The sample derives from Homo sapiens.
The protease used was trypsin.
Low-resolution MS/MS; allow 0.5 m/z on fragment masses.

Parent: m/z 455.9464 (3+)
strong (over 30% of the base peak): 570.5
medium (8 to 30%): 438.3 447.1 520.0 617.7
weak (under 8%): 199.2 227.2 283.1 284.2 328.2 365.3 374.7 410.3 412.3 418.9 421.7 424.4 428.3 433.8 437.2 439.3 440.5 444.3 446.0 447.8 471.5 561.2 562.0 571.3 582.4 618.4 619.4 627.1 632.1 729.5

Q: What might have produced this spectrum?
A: LITPIVFNAHIK
How sure: 99%

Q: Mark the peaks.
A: 227.2 -> b2, 520.0 -> y9++, 570.5 -> y10++, 627.1 -> y11++

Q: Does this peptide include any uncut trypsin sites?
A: No, none.

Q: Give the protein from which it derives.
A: Dihydrolipoyllysine-residue acetyltransferase component of pyruvate dehydrogenase complex, mitochondrial (DLAT, P10515), residues 521 to 532.

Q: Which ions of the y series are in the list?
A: y9, y10 and y11.